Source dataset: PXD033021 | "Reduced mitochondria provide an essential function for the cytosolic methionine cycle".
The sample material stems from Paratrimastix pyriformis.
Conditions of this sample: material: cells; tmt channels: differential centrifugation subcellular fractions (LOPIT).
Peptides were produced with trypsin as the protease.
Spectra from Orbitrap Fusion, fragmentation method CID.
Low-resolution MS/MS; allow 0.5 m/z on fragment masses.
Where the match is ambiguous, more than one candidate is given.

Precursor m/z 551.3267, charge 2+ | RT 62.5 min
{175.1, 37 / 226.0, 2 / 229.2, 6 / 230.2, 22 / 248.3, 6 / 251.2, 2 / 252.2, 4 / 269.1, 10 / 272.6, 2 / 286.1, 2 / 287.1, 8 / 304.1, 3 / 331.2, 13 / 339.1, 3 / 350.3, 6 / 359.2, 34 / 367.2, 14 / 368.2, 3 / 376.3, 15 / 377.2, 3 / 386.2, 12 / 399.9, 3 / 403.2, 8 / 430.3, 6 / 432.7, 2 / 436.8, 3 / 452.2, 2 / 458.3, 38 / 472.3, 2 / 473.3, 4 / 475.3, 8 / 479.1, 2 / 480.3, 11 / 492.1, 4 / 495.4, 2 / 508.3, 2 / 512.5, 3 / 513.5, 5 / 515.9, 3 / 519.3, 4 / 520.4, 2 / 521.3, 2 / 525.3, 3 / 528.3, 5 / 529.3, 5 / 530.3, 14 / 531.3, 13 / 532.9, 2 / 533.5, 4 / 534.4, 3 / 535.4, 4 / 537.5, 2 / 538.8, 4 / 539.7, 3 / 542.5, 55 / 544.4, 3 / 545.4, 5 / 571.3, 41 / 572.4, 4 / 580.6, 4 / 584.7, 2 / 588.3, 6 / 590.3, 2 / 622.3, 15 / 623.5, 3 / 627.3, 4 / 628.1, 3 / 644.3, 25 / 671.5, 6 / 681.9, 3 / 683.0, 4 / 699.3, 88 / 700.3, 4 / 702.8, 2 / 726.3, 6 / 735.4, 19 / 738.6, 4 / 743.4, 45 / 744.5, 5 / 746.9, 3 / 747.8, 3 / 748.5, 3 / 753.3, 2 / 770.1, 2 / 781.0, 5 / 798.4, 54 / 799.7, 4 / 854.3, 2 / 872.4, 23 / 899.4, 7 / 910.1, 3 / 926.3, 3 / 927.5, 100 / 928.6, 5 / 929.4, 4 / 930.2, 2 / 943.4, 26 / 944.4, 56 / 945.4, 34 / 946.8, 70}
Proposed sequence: (tmt)-EVLQVER
ID confidence: 0.99
Mass error: -0.4 ppm
Intensity explained: 53%
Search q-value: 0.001
Source protein: Adenylate kinase 7 (PAPYR_3531, A0ABQ8UMS1)
Position in protein: 144-150
Stretches of unproven order: none
Assignments: 175.1 -> y(1), 304.1 -> y(2), 403.2 -> y(3), 531.3 -> y(4), 644.3 -> y(5), 743.4 -> y(6), 359.2 -> b(1), 458.3 -> b(2), 571.3 -> b(3), 699.3 -> b(4), 798.4 -> b(5), 927.5 -> b(6), 286.1 -> y(2)-H2O, 287.1 -> y(2)-NH3, 386.2 -> y(3)-NH3, 627.3 -> y(5)-NH3, 726.3 -> y(6)-NH3, 331.2 -> a(1), 430.3 -> a(2), 542.5 -> precursor-H2O++, 572.4 -> b(3) iso1, 700.3 -> b(4) iso1, 744.5 -> y(6) iso1, 928.6 -> b(6) iso1